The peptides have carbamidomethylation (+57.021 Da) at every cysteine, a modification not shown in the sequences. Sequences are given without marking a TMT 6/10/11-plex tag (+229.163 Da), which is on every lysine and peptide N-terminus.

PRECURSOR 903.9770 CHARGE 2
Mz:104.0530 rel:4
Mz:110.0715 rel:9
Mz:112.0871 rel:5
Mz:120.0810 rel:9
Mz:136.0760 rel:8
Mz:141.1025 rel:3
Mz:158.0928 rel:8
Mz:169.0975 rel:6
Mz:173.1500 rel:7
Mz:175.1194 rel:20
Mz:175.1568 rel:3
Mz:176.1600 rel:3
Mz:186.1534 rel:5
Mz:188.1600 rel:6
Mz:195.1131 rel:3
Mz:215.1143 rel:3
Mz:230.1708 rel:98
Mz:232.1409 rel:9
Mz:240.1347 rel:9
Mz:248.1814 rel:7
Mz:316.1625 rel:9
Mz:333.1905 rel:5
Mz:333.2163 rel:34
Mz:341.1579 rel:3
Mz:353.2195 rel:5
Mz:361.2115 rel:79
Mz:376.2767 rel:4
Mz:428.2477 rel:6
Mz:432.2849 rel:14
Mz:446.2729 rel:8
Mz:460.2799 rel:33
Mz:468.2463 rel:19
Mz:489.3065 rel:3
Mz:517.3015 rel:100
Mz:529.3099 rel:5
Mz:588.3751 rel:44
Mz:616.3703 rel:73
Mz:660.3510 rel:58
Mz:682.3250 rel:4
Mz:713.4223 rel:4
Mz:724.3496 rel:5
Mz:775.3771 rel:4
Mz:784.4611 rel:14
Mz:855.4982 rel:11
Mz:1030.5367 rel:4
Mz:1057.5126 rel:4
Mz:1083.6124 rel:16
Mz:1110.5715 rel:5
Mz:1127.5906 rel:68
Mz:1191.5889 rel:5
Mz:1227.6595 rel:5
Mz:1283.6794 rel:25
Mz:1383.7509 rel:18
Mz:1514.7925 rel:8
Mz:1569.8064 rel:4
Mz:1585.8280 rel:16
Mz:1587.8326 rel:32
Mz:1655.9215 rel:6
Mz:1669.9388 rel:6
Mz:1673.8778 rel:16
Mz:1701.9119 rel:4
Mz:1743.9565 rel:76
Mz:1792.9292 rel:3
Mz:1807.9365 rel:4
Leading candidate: MVGVPAALDM[+15.9949]MLTGR
Assignment confidence: low
Could also be: MVGVPAALDMM[+15.9949]LTGR, low
Organism: Homo sapiens; Measured neutral mass: 1805.939 Da
Assigned peaks for the first candidate: 104.0530: immonium M; 112.0871: immonium R-NH3; 141.1025: internal PA-CO; 158.0928: y1-NH3+; 169.0975: internal PA; 175.1194: y1+; 215.1143: y2-NH3+; 230.1708: cleaved tag; 232.1409: y2+; 240.1347: internal PAA; 316.1625: y3-NH3+; 333.1905: y3+; 333.2163: a1+; 353.2195: internal VGVP; 361.2115: b1+; 432.2849: a2+; 446.2729: y4+; 460.2799: b2+; 468.2463: internal PAALD; 489.3065: a3+; 517.3015: b3+; 588.3751: a4+; 616.3703: b4+; 660.3510: y6-CH4SO+; 713.4223: b5+; 724.3496: y6+; 775.3771: y7-CH4SO+; 784.4611: b6+; 855.4982: b7+; 1030.5367: y10-CH4SO+; 1083.6124: b9+; 1127.5906: y11-CH4SO+; 1191.5889: y11+; 1283.6794: y13-CH4SO+

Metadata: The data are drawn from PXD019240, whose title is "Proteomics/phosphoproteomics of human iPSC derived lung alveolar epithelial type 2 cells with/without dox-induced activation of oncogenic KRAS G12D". The biological source of the sample is Homo sapiens. Sample details: strain: iPSC line with NKX2-1 GFP and SFTPC tdTomato reporters; material: iPSC-derived alveolar epithelial type 2 cells; genotype: doxycycline-inducible KRAS G12D in AAVS1; extract: whole proteome; tmt mix: doxycycline vs vehicle. Protein digestion was performed with trypsin. Instrument used: Q Exactive HF-X. Note that fragments of known charge are reported as if singly charged.